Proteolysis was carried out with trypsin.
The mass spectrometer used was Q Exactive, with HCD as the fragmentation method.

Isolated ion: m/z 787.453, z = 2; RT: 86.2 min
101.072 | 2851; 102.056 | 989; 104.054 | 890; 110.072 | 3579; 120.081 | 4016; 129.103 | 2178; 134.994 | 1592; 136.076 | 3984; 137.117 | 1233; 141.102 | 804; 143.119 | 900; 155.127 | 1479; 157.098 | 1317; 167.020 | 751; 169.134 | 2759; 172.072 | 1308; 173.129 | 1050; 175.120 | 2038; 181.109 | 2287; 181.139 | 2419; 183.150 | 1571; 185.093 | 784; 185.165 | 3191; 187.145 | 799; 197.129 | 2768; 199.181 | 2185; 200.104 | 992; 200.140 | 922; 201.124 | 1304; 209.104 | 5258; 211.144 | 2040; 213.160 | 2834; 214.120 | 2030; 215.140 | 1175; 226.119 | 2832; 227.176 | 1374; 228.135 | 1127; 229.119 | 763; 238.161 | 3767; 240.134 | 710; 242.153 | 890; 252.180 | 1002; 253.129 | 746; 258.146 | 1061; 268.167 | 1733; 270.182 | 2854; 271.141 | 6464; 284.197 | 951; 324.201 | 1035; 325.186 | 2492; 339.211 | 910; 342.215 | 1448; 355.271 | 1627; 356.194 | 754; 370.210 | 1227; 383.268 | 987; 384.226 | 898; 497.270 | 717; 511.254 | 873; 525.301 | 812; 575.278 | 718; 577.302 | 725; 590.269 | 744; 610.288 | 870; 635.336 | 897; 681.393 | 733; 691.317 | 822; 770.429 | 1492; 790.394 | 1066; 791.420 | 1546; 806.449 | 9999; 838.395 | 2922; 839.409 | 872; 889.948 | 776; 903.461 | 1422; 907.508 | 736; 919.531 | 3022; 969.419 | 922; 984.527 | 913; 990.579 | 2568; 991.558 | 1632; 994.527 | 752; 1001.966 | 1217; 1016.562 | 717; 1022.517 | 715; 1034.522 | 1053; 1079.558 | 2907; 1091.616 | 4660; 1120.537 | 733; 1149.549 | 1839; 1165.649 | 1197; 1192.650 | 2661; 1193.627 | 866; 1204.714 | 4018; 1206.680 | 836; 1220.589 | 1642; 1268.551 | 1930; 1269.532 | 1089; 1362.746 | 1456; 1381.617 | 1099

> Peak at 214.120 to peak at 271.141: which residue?
Gap of 57.021 observed, consistent with residue mass 57.021 for glycine (G).

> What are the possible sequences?
VNGVLTALPVSVADGR[Label:13C(6)] (99%)

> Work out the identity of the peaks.
181.14 [y1], 214.12 [b2], 238.16 [y2], 240.13 [internal-SVA-H2O], 253.13 [b3-H2O], 258.15 [internal-SVA], 270.18 [internal-GVL], 271.14 [b3], 342.22 [a4], 370.21 [b4], 384.23 [internal-NGVL], 806.45 [y8], 919.53 [y9], 990.58 [y10], 1091.62 [y11]

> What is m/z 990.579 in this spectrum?
The ion y10 gives the peak at m/z 990.579; it corresponds to the last 10 residues (ALPVSVADGR), charge 1+.

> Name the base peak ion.
You are looking at y8 at m/z 806.449, which corresponds to the last 8 residues (PVSVADGR), charge 1+.

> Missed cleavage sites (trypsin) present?
Zero.